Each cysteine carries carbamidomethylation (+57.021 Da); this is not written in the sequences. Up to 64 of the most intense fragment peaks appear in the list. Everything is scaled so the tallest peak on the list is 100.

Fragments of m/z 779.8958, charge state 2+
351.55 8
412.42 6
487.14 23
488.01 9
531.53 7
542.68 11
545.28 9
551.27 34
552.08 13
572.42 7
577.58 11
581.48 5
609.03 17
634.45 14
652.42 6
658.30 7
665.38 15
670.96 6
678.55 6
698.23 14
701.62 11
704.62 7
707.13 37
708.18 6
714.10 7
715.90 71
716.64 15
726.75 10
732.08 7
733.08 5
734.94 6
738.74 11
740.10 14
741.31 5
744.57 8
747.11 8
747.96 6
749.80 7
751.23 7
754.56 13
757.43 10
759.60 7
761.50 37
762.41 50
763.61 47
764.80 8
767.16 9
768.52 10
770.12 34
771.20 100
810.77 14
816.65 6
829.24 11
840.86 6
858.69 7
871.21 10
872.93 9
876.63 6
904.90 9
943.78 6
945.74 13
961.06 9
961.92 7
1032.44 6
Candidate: unknown

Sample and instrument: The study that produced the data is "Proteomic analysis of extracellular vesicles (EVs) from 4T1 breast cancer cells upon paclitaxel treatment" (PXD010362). organism=Mus musculus. Experimental condition: strain: 4T1; material: extracellular vesicles; treatment: vehicle (cremophor); time: 72 h; medium: EV-depleted medium with 5% FBS. Spectra from LTQ Orbitrap Elite. The fragment scans are low resolution (about ±0.5 m/z).